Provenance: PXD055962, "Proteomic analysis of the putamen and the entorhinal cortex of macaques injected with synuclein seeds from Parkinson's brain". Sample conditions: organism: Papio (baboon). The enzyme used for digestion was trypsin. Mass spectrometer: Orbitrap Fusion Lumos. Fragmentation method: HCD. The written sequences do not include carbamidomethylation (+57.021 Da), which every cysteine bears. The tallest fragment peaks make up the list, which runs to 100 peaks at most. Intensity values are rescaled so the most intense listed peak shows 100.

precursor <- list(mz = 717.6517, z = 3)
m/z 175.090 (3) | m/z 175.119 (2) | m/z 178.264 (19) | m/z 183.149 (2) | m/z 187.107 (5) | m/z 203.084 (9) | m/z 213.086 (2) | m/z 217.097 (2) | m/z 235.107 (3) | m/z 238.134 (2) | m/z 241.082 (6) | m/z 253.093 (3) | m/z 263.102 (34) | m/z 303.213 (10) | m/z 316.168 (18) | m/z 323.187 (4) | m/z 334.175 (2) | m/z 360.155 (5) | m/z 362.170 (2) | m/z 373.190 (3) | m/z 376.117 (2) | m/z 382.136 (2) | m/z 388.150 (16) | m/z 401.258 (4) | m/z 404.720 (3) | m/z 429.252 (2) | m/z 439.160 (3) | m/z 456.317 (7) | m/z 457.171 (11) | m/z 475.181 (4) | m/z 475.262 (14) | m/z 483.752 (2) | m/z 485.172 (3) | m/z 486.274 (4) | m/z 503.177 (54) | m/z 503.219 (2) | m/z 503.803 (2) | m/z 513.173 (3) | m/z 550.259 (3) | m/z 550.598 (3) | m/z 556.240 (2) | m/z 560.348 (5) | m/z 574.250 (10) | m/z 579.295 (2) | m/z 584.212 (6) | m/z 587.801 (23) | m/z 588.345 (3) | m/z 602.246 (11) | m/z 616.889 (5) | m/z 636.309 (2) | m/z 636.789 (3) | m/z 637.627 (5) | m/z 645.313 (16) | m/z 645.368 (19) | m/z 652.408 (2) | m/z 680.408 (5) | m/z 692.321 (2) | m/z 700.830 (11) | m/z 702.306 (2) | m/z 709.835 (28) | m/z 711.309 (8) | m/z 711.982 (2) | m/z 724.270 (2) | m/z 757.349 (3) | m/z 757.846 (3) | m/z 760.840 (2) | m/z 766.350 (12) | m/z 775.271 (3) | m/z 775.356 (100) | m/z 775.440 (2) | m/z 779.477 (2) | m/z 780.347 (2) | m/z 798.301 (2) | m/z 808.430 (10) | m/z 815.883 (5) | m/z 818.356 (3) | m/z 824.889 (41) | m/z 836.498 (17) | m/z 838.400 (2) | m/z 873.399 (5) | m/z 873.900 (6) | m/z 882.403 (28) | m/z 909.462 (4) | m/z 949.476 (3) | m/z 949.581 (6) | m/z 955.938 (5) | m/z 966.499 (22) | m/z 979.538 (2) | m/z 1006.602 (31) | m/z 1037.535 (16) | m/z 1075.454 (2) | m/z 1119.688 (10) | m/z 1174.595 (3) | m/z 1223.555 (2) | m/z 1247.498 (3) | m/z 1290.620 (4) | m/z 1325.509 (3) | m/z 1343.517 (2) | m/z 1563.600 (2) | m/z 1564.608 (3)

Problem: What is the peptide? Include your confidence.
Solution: [Gln->pyro-Glu]-QEFDVMEDHAGTYGLGDRK
Est. probability: 99%

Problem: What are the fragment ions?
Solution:
a2 213.086
internal FD-CO 235.107
y4^2 238.134
b2 241.082
internal DH 253.093
internal FD 263.102
y2 303.213
y6^2 323.187
internal YGL 334.175
a3 360.155
internal FDV 362.170
internal MED 376.117
internal EDH 382.136
b3 388.150
y7^2 404.720
a4 475.181
y4 475.262
y9^2 483.752
b4 503.177
internal MEDH 513.173
a5 574.250
y11^2 587.801
y5 588.345
b5 602.246
y12-H2O^2 636.309
y17^3 637.627
y12^2 645.313
y6 645.368
y13-H2O^2 700.830
y13^2 709.835
precursor-NH3^3 711.982
y14-H2O^2 766.350
y14^2 775.356
y7 808.430
y15-H2O^2 815.883
y15^2 824.889
y16-H2O^2 873.399
y16-H2O^2 M+1 873.900
y16^2 882.403
y9-NH3 949.476
y17^2 955.938
y9 966.499
y10 1037.535
y11 1174.595
b12-H2O 1325.509
b12 1343.517
b14 1563.600
b14 M+1 1564.608